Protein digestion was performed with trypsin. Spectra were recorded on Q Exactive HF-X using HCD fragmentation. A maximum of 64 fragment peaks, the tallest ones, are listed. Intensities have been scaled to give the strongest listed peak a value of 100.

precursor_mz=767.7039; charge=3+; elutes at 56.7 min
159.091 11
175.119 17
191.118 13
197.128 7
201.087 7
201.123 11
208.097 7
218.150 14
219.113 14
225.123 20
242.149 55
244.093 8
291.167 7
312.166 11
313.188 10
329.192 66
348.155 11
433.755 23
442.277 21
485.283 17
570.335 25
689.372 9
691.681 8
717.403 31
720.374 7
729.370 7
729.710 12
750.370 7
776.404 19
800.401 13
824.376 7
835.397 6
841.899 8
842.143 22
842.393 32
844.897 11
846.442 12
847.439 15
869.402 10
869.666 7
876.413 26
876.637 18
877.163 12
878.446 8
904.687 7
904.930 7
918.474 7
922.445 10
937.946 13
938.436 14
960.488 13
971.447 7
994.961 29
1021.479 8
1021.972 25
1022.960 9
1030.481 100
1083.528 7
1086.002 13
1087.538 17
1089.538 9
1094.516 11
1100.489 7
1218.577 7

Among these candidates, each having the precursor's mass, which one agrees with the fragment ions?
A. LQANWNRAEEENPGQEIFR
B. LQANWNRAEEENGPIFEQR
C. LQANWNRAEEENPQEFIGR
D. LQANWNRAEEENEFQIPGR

LQANWNRAEEENEFQIPGR (D). Matched b and y ion counts: 14 for A, 13 for B, 13 for C and 17 for D.

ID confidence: 99%
Ions assigned: 159.09: imm(W) | 175.12: y1 | 201.09: AE internal | 225.12: b2-NH3 | 242.15: b2 | 244.09: EN internal | 312.17: y3-NH3 | 313.19: b3 | 329.19: y3 | 442.28: y4 | 570.34: y5 | 717.40: y6 | 844.90: y14^2 | 846.44: y7 | 937.95: y15^2 | 960.49: y8 | 994.96: y16^2 | 1021.48: y17-H2O^2 | 1021.97: y17-NH3^2 | 1030.48: y17^2 | 1083.53: b9 | 1086.00: y18-NH3^2 | 1089.54: y9 | 1094.52: y18^2 | 1218.58: y10